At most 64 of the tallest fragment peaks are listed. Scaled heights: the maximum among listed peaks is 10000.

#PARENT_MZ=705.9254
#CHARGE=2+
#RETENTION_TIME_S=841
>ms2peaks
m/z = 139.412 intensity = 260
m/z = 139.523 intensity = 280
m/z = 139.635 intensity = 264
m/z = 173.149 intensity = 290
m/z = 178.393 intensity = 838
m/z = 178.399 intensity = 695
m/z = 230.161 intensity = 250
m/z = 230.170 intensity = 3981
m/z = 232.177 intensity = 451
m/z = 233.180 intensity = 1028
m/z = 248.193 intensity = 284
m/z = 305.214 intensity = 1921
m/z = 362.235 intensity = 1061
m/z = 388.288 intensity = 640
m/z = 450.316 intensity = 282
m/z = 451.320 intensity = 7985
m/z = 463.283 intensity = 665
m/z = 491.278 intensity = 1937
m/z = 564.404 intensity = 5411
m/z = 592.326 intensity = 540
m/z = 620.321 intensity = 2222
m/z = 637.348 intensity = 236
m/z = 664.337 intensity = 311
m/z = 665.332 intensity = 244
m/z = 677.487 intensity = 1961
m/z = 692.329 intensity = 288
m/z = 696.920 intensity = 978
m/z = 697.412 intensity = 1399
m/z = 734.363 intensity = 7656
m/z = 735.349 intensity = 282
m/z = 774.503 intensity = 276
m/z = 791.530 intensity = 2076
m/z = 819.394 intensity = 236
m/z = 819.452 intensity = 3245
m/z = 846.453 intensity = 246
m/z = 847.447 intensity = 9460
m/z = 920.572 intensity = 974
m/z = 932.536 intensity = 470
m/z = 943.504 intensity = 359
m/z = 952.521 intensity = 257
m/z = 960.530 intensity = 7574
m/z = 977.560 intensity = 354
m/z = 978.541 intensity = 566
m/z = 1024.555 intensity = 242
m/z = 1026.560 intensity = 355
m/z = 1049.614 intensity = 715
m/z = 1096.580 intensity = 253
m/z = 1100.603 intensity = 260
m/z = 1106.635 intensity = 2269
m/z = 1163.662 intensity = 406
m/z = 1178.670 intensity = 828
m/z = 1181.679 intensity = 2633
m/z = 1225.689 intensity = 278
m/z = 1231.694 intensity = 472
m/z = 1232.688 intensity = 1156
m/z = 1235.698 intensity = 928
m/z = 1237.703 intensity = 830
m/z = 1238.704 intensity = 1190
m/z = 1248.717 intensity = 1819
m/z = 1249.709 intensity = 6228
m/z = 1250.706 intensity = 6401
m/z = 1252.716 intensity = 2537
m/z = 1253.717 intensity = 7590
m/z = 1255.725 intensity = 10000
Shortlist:
- [TMTpro]-GEENIIK[TMTpro] 50%
- [TMTpro]-GEENLIK[TMTpro] 50%
Annotation (first sequence):
847.45  b5
451.32  y1
734.36  b4
960.53  b6
564.40  y2
819.45  a5
620.32  b3
791.53  y4
677.49  y3
491.28  b2
305.21  cleaved tag
697.41  prec-NH3 2+
362.24  b1
696.92  prec-H2O 2+
920.57  y5
1049.61  y6
463.28  a2
592.33  a3
932.54  a6
943.50  b6-NH3
774.50  y4-NH3

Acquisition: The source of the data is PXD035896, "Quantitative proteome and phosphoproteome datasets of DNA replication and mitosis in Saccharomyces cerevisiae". Material from Saccharomyces cerevisiae was analysed. Cells harvested by centrifugation, rinsed with 20% TCA, digested, TMT-labelled and multiplexed; proteome and phosphopeptide-enriched fractions analysed on Orbitrap Fusion Lumos and Orbitrap Eclipse. Recorded for this sample: strain: W303; material: cells; genotype: wild type; medium: YEPD (yeast extract, peptone, glucose); method: TMT isobaric labelling. Proteolysis: trypsin. Peptides were fragmented with HCD.